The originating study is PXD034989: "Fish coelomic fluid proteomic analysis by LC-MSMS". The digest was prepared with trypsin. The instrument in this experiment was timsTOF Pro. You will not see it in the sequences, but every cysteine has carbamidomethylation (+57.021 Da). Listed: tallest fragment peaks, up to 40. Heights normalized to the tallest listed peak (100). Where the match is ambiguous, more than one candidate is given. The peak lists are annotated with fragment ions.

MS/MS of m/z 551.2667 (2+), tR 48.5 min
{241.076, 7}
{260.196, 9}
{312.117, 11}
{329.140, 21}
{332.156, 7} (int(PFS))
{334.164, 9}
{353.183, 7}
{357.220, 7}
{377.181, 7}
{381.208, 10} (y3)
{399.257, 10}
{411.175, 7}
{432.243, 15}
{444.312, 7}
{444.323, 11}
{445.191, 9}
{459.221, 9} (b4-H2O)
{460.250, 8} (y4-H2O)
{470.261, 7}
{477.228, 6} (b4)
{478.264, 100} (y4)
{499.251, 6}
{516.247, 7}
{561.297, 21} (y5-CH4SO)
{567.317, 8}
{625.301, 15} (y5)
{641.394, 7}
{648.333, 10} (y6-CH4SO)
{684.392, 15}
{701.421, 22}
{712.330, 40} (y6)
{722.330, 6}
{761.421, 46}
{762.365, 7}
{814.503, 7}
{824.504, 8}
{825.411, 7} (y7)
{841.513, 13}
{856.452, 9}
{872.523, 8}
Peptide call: EFLSM[+15.9949]PFSK [firm]
Theoretical neutral mass: 1100.5212 Da; Share of listed intensity explained: 43%; Bonds covered: 5 of 8; Measured neutral mass: 1100.519 Da